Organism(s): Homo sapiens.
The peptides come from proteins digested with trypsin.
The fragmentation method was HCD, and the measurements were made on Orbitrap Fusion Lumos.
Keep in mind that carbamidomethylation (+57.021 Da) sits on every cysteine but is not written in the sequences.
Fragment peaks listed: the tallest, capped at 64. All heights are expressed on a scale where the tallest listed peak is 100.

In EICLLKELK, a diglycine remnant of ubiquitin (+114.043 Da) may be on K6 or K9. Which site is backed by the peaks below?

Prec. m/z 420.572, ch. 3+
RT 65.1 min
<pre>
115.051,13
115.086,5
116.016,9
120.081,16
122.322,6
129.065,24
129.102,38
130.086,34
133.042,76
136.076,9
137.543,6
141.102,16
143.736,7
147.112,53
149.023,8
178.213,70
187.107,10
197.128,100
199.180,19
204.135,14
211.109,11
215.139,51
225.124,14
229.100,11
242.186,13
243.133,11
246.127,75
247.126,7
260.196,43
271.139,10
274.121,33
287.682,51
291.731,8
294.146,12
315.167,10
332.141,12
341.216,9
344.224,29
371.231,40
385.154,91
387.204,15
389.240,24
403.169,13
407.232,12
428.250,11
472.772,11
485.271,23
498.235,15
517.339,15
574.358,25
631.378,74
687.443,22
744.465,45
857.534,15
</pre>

Looking at y(1) at 147.112, y(2) at 260.196 and y(3) at 389.240, the match is with K6, not with K9. Site assignment: K6 (EICLLK(gg)ELK).

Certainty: 99%
Peak labels:
  129.10 y(1)-H2O
  130.09 y(1)-NH3
  133.04 imm. C(cam)
  147.11 y(1)
  215.14 a(2)
  225.12 b(2)-H2O
  242.19 y(2)-H2O
  243.13 b(2)
  260.20 y(2)
  371.23 y(3)-H2O
  385.15 b(3)-H2O
  387.20 internal ICL
  389.24 y(3)
  403.17 b(3)
  485.27 internal LK(gg)E
  498.24 b(4)-H2O
  631.38 y(4)
  744.47 y(5)
  857.53 y(6)